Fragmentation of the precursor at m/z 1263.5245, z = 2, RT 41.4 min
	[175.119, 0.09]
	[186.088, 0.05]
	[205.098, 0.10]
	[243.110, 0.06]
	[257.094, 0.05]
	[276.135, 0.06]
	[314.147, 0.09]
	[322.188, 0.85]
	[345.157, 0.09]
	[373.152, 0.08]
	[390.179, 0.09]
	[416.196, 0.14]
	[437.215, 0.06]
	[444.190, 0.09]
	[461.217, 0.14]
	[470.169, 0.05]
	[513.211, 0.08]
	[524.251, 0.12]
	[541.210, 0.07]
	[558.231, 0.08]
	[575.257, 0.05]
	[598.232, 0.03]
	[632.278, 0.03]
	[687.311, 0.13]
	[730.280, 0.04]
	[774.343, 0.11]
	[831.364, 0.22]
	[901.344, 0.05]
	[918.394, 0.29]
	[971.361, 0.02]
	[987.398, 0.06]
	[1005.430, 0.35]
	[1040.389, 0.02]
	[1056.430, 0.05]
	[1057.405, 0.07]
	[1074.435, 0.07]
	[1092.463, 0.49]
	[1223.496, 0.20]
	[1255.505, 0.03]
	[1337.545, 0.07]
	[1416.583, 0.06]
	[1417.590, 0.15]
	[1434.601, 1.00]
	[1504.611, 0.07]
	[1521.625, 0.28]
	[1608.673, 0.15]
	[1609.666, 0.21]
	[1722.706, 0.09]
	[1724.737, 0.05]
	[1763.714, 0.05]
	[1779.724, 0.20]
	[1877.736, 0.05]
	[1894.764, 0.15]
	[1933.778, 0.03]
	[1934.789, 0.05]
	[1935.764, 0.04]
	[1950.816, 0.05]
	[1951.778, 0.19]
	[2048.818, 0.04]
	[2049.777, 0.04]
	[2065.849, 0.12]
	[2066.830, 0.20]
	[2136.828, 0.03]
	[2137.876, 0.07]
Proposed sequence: FGANANGN(+0.98)GNSSPNMSSSGSYSDFR
Assignment confidence: 0.99
Intensity explained: 77%
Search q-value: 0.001
Source protein: PH domain-containing protein DDB_G0275795 (DDB_G0275795, Q1ZXL0)
Explained peaks: 175.119 [y1] | 186.088 [int. AN] | 205.098 [b2] | 243.110 [int. GAN] | 276.135 [b3] | 314.147 [int. GANA] | 322.188 [y2] | 373.152 [b4-NH3] | 390.179 [b4] | 437.215 [y3] | 444.190 [b5-NH3] | 461.217 [b5] | 524.251 [y4] | 558.231 [b6-NH3] | 575.257 [b6] | 632.278 [b7] | 687.311 [y5] | 730.280 [b8-NH3] | 774.343 [y6] | 831.364 [y7] | 901.344 [b10-NH3] | 918.394 [y8] | 987.398 [b11-H2O] | 1005.430 [y9] | 1074.435 [b12-H2O] | 1092.463 [y10] | 1223.496 [y11] | 1337.545 [y12] | 1434.601 [y13] | 1504.611 [y14-NH3] | 1608.673 [y15] | 1609.666 [y15 isotope] | 1722.706 [y16] | 1779.724 [y17] | 1877.736 [y18-NH3] | 1894.764 [y18] | 1933.778 [y19-H2O] | 1934.789 [y19-H2O isotope] | 1951.778 [y19]

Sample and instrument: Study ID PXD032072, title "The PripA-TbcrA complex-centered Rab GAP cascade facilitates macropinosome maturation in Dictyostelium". The sample under study is from Dictyostelium discoideum. The protease used was trypsin. MS instrument: Q Exactive | fragmentation: HCD.